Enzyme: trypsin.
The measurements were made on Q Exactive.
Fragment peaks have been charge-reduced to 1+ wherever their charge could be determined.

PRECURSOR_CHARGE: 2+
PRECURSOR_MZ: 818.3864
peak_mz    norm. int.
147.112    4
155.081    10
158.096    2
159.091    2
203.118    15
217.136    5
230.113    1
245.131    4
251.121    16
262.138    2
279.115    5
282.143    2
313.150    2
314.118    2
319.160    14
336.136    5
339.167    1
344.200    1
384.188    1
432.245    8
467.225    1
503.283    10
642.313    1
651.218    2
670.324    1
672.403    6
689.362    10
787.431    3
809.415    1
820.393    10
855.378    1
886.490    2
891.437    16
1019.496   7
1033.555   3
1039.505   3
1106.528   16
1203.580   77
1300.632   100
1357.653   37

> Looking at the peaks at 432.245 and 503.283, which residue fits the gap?
The residue matching the gap of 71.038 is alanine (A), residue mass 71.037.

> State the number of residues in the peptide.
15 residues in total.

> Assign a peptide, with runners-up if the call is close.
FMGPPSQAMWALGDK
Posterior probability: 99%

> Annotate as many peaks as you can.
147.112 (y1), 155.081 (GP internal), 159.091 (imm. W), 251.121 (a2), 262.138 (y2), 279.115 (b2), 282.143 (PPS internal), 313.150 (PSQ internal), 319.160 (y3), 336.136 (b3), 339.167 (GPPS internal), 384.188 (PSQA internal), 432.245 (y4), 503.283 (y5), 670.324 (y13-H2O++), 689.362 (y6), 820.393 (y7), 891.437 (y8), 1019.496 (y9), 1106.528 (y10), 1203.580 (y11), 1300.632 (y12), 1357.653 (y13)

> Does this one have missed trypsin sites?
No site was missed.